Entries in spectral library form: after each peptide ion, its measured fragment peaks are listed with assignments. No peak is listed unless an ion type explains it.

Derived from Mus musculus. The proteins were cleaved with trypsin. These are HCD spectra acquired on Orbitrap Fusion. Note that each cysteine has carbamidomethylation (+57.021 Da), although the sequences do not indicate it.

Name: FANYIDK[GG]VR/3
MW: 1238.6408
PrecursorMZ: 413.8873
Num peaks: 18
120.081 100 Imm-F
136.076 27 Imm-Y
158.091 4 y1-NH3
175.119 24 y1
186.087 12 AN internal
191.118 22 a2
219.113 16 b2
250.118 24 NY-CO internal
274.187 16 y2
278.113 5 NY internal
333.155 24 b3
349.151 5 ANY internal
496.224 4 b4
516.325 20 y3
614.327 6 y4-NH3
631.352 59 y4
744.438 25 y5
907.494 11 y6
P(correct): 0.99

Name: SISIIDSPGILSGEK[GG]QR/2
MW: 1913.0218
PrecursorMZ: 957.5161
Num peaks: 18
173.128 20 a2
175.117 2 y1
201.123 19 b2
270.145 26 b3-H2O
288.156 18 b3
383.229 19 b4-H2O
401.237 9 b4
429.232 6 SIID internal
599.841 4 y10++
731.381 11 y5
818.411 22 y6
931.497 29 y7
1044.573 6 y8
1101.596 13 y9
1198.652 100 y10
1285.684 45 y11
1400.705 51 y12
1513.793 22 y13
P(correct): 0.99

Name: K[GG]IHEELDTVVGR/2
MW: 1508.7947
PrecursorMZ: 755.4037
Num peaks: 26
110.070 11 Imm-H
175.118 9 y1
232.140 7 y2
267.110 9 HE internal
328.234 17 a2
356.229 10 b2
465.292 5 a3
493.288 12 b3
509.235 5 IHEE internal
531.321 28 y5
577.792 79 y10++
594.337 6 a4
622.331 7 b4
646.352 9 y6
746.393 12 prec-H2O++
751.375 9 b5
759.439 15 y7
864.457 5 b6
888.477 44 y8
979.482 8 b7
999.499 7 y9-H2O
1017.519 69 y9
1062.523 5 b8-H2O
1154.579 100 y10
1179.597 7 b9
1267.658 9 y11
P(correct): 0.99

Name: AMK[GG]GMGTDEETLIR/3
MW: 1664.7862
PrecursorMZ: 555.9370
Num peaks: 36
102.055 12 Imm-E
104.052 5 Imm-M
175.090 44 a2
175.118 39 y1
187.144 7 TL-CO internal
203.085 14 b2
215.138 5 TL internal
217.082 14 TD internal
245.076 12 DE internal
271.175 9 y2-NH3
288.203 34 y2
300.166 9 K[GG]G internal
401.287 35 y3
431.206 19 MK[GG]G internal
445.225 22 b3
488.231 10 K[GG]GMG internal
502.251 5 b4
502.334 100 y4
508.256 6 y9-H2O++
613.367 19 y5-H2O
631.377 91 y5
633.278 12 b5
690.309 11 b6
723.355 10 y12-H2O++
732.366 6 y12++
742.409 27 y6-H2O
760.420 60 y6
857.440 11 y7-H2O
875.449 59 y7
906.379 10 b8
976.508 9 y8
1015.508 10 y9-H2O
1033.519 29 y9
1164.568 11 y10
1203.578 5 y11-H2O
1221.572 14 y11
P(correct): 0.99

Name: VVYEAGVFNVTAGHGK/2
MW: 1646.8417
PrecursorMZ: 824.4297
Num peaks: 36
120.080 9 Imm-F
129.102 5 y1-H2O
136.076 55 Imm-Y
171.149 47 a2
199.144 41 b2
204.134 10 y2
228.134 9 AGV internal
235.144 5 VY-CO internal
258.107 6 EAG internal
263.139 7 VY internal
265.118 16 YE-CO internal
293.114 38 YE internal
329.181 7 VTAG internal
341.194 15 y3
362.206 24 b3
364.150 16 YEA internal
392.182 7 VYE internal
398.215 24 y4
421.173 5 YEAG internal
469.253 20 y5
491.250 10 b4
552.286 6 y6-H2O
570.300 40 y6
619.308 12 b6
669.370 15 y7
783.404 26 y8
912.475 11 y9-H2O
930.478 100 y9
1029.548 20 y10
1068.558 7 y11-H2O
1086.568 83 y11
1157.602 79 y12
1268.634 11 y13-H2O
1286.654 29 y13
1449.715 35 y14
1483.725 5 b15-H2O
P(correct): 0.99